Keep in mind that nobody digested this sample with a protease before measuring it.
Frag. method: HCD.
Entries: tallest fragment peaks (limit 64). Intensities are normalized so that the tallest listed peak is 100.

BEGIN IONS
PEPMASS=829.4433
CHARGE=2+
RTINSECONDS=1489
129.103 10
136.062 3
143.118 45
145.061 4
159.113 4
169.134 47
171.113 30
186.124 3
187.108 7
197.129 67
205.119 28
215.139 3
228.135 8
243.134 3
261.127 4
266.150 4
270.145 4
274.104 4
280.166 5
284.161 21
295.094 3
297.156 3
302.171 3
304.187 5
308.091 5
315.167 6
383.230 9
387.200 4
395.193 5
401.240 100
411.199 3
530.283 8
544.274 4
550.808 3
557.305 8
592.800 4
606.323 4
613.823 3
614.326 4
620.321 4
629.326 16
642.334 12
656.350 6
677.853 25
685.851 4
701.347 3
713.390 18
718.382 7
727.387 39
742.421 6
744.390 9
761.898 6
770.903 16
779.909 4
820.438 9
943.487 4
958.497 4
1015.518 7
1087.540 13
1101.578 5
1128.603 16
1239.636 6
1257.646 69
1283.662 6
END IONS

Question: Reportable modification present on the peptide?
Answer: Nope.

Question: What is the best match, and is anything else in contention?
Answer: AVGSGGKGKSGEIEPVSV
How sure: secure, 99%

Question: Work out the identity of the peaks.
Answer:
| m/z | ion |
|---|---|
| 143.118 | a2 |
| 145.061 | int. GS |
| 169.134 | int. PV-CO |
| 171.113 | b2 |
| 186.124 | int. GK |
| 187.108 | y2-H2O |
| 197.129 | int. PV |
| 205.119 | y2 |
| 215.139 | int. EI-CO |
| 228.135 | b3 |
| 243.134 | int. EI |
| 266.150 | int. PVS-H2O |
| 274.104 | int. SGE |
| 284.161 | int. PVS |
| 297.156 | b4-H2O |
| 304.187 | y3 |
| 315.167 | b4 |
| 383.230 | y4-H2O |
| 401.240 | y4 |
| 411.199 | b6-H2O |
| 530.283 | y5 |
| 557.305 | b7 |
| 614.326 | b8 |
| 620.321 | b14-H2O 2+ |
| 629.326 | b14 2+ |
| 677.853 | b15 2+ |
| 718.382 | b16-H2O 2+ |
| 727.387 | b16 2+ |
| 742.421 | b9 |
| 744.390 | y16 2+ |
| 761.898 | b17-H2O 2+ |
| 770.903 | b17 2+ |
| 820.438 | precursor-H2O 2+ |
| 1015.518 | b12 |
| 1101.578 | y11 |
| 1128.603 | b13 |
| 1239.636 | b14-H2O |
| 1257.646 | b14 |

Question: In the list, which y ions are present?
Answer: y2, y3, y4, y5, y11 and y16.

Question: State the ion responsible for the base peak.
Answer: The ion y4 gives the peak at m/z 401.240; it corresponds to the last 4 residues (PVSV), charge 1+.

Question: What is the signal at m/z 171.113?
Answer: m/z 171.113 corresponds to b2, i.e. the first 2 residues (AV), charge 1+.

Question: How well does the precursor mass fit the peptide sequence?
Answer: By calculation the m/z is 829.4414, which means an error of +2.3 ppm.